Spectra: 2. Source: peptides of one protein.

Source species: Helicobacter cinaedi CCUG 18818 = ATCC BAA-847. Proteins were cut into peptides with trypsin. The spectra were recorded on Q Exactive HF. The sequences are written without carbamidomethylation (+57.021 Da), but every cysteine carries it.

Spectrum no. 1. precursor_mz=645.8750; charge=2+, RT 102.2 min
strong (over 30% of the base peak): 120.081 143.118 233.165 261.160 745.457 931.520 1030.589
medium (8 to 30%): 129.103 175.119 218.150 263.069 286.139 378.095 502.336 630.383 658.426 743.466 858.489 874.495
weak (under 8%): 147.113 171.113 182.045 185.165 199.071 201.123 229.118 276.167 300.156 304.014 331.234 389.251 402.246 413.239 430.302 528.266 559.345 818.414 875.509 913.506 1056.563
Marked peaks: imm(F) = 120.08 | y1 = 175.12 | a2 = 233.17 | b2 = 261.16 | y2 = 276.17 | y3 = 389.25 | y4 = 502.34 | y6 = 658.43 | y7 = 745.46 | y8 = 874.50 | y9-H2O = 913.51 | y9 = 931.52 | y10 = 1030.59
Suggested sequence: FLVGESGVLLTR, confident, 99%
Probably mixed in: GIDM[Oxidation]DIAEVIAK [z=2] - y1 = 147.11 | b2 = 171.11 | y2 = 218.15 | b3 = 286.14 | y3 = 331.23 | y4 = 430.30 | y5 = 559.35 | y6 = 630.38 | y7 = 743.47 | y8 = 858.49

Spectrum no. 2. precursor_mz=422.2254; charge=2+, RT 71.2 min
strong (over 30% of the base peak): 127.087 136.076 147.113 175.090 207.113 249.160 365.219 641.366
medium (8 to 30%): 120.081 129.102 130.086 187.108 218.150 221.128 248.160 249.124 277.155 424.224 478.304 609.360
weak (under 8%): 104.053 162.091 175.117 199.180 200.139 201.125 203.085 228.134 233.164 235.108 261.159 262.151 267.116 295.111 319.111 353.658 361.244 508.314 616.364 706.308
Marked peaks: imm(M) = 104.05 | imm(F) = 120.08 | y1-H2O = 129.10 | y1-NH3 = 130.09 | imm(Y) = 136.08 | y1 = 147.11 | a2 = 175.09 | y2-H2O = 200.14 | y2-NH3 = 201.13 | b2 = 203.09 | y2 = 218.15 | IF-CO internal = 233.16 | YI-CO internal = 249.16 | IF internal = 261.16 | MY-CO internal = 267.12 | YI internal = 277.16 | MY internal = 295.11 | y3 = 365.22 | YIF internal = 424.22 | y4 = 478.30 | y5 = 641.37
Suggested sequence: AMYIFAK, confident, 99%

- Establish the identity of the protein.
  Diaminopimelate decarboxylase (lysA, A0AAI8MMP0).

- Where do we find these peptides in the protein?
  AMYIFAK (168-174), FLVGESGVLLTR (265-276).

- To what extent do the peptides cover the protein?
  The sequence coverage is 19 of 436 residues, equal to 4%.